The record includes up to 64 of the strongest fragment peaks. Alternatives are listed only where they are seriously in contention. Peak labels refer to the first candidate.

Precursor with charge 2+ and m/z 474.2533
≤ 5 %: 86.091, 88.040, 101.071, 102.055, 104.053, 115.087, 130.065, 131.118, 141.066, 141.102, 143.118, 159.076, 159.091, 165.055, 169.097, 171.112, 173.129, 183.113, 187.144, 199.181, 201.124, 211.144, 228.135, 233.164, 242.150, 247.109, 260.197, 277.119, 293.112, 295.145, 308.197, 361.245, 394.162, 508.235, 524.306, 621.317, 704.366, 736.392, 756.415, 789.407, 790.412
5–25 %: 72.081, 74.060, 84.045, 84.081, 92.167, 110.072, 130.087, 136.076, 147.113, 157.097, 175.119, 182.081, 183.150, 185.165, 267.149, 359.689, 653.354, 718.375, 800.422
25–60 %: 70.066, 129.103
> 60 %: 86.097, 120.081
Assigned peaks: y1 +K = 147.11; y2 +L = 260.20; y3 +T = 361.25; y4 +Y = 524.31; y5 +E = 653.35; y6 +F = 800.42; b2 +FF = 295.15; y1-H2O = 129.10; y1-NH3 = 130.09; a2 = 267.15; internal FE = 277.12; internal EY = 293.11; internal EYT = 394.16; T immonium = 74.06; E-H2O immonium = 84.05; K-NH3 immonium = 84.08; L/I immonium = 86.10; E immonium = 102.06; F immonium = 120.08; Y immonium = 136.08
Candidates, best first:
1) FFEYTLK [0.99]
Modified residues: none
Calculated mass: 946.4800 Da
Mass error: +12.7 ppm
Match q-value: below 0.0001

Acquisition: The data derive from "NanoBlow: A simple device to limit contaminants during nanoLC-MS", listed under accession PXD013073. Origin (species): Mus musculus. Recorded for this sample: material: brain tryptic digest; dose: 100 ng peptide injected. The proteins underwent trypsin digestion. Instrument and fragmentation method: Q Exactive, HCD.